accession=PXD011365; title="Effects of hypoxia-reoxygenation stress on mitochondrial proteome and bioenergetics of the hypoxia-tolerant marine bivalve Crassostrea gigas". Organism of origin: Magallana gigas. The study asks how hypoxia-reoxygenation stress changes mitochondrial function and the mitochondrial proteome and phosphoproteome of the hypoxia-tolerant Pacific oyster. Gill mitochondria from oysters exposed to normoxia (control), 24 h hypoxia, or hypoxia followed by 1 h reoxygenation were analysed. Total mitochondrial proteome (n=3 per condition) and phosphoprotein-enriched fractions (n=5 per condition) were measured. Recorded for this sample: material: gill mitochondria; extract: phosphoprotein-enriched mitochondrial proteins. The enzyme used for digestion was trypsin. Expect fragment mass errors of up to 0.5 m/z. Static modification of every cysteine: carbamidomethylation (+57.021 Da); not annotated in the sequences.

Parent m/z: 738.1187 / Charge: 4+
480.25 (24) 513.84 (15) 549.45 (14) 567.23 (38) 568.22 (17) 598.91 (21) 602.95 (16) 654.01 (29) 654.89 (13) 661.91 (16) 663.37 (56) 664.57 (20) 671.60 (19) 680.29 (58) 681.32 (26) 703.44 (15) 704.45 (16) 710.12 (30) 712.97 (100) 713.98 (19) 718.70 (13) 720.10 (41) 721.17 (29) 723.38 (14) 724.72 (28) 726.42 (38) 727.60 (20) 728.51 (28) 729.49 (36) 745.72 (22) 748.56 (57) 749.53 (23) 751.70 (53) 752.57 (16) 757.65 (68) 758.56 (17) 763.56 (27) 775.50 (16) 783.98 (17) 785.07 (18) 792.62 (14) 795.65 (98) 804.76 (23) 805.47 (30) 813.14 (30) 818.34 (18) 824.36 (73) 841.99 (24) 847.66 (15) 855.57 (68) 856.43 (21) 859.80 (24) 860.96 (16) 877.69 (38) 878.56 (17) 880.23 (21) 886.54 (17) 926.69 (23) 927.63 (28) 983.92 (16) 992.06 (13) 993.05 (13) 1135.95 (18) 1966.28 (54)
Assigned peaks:
m/z 480.25: y4
m/z 513.84: b8++
m/z 549.45: b9++
m/z 567.23: y5
m/z 568.22: y5 M+1
m/z 598.91: b10++
m/z 663.37: b11++ or y6-NH3
m/z 671.60: y12++
m/z 680.29: y6
m/z 681.32: y6 M+1
m/z 712.97: b12++
m/z 748.56: b13++
m/z 763.56: y14++
m/z 804.76: b14++ or y15-NH3++
m/z 813.14: y15++
m/z 855.57: b15++
m/z 877.69: y16++
m/z 880.23: y8 or b7-NH3
m/z 926.69: b16-H2O++ or y17++
m/z 992.06: b17++
m/z 1135.95: b20++
Putative peptide: KQDFTYNEAVEVAITCLSTVLSADFK
How sure: confident
Modifications: only the fixed ones; Calculated mass: 2948.4477 Da; Precursor mass error: -0.7 ppm; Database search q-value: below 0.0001; Observed mass: 2948.446 Da; Stretches of unproven order: K1-E8, C16-L17, S18-V20, A23-K26